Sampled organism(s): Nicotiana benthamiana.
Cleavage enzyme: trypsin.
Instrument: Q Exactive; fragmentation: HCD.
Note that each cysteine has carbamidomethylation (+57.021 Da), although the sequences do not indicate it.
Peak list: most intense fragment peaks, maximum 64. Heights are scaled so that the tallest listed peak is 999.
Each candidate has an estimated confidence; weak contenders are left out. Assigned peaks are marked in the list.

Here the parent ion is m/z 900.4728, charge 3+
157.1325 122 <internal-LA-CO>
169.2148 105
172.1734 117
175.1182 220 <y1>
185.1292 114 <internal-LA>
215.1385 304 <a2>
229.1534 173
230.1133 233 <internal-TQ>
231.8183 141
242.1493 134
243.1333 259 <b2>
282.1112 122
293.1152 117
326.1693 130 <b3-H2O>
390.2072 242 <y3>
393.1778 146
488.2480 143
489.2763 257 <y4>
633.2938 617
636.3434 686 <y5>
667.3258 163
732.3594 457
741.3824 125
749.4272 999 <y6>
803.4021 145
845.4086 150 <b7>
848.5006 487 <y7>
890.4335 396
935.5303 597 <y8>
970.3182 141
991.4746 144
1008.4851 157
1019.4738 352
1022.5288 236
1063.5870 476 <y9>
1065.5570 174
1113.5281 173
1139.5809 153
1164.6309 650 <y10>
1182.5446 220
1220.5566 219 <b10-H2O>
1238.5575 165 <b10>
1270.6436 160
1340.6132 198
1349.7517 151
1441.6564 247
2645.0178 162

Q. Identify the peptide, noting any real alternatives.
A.
* LETLCDLYETLAITQSVIFVNTR (0.99)

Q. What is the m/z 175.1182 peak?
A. m/z 175.1182 is assigned as y1, that is, the last residue (R), charge 1+.

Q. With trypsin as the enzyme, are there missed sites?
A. There are none.